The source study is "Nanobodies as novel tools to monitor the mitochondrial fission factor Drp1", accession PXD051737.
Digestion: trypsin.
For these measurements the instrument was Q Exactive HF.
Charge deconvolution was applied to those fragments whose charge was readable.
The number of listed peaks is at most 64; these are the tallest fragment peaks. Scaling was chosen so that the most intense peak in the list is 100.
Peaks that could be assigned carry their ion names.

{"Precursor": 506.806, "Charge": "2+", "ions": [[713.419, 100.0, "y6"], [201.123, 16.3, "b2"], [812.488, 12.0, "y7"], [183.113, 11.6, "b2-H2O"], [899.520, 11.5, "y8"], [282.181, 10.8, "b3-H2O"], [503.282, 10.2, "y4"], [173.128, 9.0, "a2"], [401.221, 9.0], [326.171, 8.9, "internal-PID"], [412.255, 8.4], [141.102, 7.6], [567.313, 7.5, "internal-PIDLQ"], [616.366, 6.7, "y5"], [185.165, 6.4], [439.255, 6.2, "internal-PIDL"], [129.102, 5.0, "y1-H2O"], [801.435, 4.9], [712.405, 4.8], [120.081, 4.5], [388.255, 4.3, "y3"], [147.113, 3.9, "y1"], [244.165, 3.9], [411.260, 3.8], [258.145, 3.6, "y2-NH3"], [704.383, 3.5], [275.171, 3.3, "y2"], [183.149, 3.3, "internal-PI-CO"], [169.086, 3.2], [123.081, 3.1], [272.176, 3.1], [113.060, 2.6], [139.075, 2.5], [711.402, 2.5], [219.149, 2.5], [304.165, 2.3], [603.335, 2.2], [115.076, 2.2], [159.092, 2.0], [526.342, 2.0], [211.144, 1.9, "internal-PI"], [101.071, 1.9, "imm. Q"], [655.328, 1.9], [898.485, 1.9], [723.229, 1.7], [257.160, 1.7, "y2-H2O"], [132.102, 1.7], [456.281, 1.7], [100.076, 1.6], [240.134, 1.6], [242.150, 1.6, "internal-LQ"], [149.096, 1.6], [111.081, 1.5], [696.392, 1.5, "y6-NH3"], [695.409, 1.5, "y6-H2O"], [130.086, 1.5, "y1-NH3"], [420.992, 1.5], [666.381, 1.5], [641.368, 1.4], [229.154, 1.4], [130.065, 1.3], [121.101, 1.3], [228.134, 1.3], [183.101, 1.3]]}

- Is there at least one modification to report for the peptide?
  Modifications to report: none.

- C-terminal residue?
  Lysine, i.e. K.

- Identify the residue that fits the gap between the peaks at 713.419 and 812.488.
  The difference is 99.069, which corresponds to valine (V), residue mass 99.068.

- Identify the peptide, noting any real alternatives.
  ISVPIDLQK, probability 99%